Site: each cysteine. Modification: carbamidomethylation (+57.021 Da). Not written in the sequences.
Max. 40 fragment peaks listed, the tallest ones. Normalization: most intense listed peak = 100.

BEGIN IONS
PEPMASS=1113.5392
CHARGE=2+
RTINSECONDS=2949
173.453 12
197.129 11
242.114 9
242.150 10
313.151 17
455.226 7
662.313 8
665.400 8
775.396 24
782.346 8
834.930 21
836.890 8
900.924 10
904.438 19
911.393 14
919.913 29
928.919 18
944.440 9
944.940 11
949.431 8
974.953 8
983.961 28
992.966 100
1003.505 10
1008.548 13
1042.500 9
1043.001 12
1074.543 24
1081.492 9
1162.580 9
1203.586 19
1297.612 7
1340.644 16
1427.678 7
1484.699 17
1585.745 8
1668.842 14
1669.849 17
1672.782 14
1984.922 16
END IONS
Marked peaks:
992.97	y19^2
983.96	y19-18^2
1074.54	y9
775.40	y6
1203.59	y10
904.44	y7
313.15	PSGA internal
1484.70	y13
1340.64	y11
1984.92	y19
1672.78	y15
1043.00	y20^2 M+1
944.94	y18^2 M+1
197.13	VP internal
242.15	b3
900.92	y17^2
1003.51	y8
1042.50	y20^2
242.11	PSG internal
944.44	y18^2
1585.75	y14
836.89	y15^2
662.31	y5
1427.68	y12
Putative peptide: AAVPSGASTGSHEAVELRDEDK
Reliability: 99%
Chemical formula: C91H148N28O37; Precursor mass error: +3.5 ppm; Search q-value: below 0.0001; Protein: Enolase (eno, Q8RI55); Position in protein: 35-56; Observed mass: 2225.064 Da; Stretches of unproven order: G6-A7, R18-K22

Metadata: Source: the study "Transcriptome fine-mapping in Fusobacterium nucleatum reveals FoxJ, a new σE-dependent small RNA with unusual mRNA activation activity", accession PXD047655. The sample analysed here came from Fusobacterium nucleatum subsp. nucleatum ATCC 23726. Conditions of this sample: strain: ATCC 23726; material: cells; genome: NZ_CP028109.1. Peptides were generated by digestion with trypsin. Fragmentation by HCD; spectra measured on Orbitrap Fusion.